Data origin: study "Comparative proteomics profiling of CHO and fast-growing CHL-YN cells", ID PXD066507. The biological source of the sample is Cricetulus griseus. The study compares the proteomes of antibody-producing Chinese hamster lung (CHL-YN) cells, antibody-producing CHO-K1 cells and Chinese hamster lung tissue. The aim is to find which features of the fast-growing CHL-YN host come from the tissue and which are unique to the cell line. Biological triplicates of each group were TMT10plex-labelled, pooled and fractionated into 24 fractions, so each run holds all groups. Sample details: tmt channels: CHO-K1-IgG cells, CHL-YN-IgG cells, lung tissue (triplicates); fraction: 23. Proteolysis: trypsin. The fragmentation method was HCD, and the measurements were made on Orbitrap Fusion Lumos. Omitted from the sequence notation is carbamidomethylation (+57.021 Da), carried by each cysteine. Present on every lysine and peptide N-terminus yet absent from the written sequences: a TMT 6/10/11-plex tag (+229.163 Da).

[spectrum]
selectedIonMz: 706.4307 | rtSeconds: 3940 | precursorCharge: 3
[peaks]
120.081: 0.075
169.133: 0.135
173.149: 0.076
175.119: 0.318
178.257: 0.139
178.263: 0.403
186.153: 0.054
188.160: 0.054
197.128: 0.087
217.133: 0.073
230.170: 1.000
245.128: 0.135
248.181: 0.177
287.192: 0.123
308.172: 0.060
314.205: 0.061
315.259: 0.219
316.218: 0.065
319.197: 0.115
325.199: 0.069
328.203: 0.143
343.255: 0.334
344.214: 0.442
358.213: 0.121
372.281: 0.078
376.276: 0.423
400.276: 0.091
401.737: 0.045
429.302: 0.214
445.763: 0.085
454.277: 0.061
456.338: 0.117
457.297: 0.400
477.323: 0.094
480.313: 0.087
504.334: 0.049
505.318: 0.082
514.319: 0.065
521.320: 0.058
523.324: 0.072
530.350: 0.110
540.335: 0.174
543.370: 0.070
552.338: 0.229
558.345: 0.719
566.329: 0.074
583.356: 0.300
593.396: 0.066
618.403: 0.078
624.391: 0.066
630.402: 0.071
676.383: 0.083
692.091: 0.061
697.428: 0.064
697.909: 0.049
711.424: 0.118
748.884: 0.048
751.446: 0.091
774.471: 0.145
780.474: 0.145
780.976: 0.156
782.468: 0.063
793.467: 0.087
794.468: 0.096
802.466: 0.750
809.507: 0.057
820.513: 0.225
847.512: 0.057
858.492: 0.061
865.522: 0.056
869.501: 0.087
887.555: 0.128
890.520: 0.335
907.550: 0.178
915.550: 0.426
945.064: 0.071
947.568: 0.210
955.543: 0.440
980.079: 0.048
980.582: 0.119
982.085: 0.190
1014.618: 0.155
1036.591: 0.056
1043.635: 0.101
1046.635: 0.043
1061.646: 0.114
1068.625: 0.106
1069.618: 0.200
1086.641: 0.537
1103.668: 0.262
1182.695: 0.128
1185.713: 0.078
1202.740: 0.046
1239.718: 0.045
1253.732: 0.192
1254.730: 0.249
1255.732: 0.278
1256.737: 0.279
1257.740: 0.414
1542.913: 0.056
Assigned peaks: 175.119 = y1 +R | 583.356 = y5 | 907.550 = y8 +PAR | 454.277 = y8^2 | 1103.668 = y10 +PV | 552.338 = y10^2 | 1202.740 = y11 +V | 780.474 = y14^2 +PFL | 287.192 = b1 +G | 400.276 = b2 +L | 457.297 = b3 +G | 558.345 = b4 +T | 802.466 = b6 +PF | 915.550 = b7 +L | 1014.618 = b8 +V | 566.329 = y5-NH3 | 793.467 = y7-NH3 | 890.520 = y8-NH3 | 445.763 = y8-NH3^2 | 1086.641 = y10-NH3 | 1185.713 = y11-NH3 | 1542.913 = y14-NH3 | 540.335 = b4-H2O | 372.281 = a2 | 429.302 = a3 | 530.350 = a4 | 774.471 = a6 | 887.555 = a7 | 325.199 = int(PAR) | 358.213 = int(PFL) | 521.320 = int(PVPAR) | 120.081 = imm F | 230.170 = whole tag | 780.976 = y14^2 iso1
Sequence: GLGTPFLVPVPARPPLTR (confidence 99%)
Mods: only the fixed ones; Formula: C97[13C]4H166N25[15N]O23; Theoretical neutral mass: 2116.2724 Da; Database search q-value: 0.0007; Source protein: Probable inactive tRNA-specific adenosine deaminase-like protein 3 isoform X1 (Adat3, A0A9J7GZI0); Order taken from the database: P5-F6, P9-V10, P11-R13, P14-T17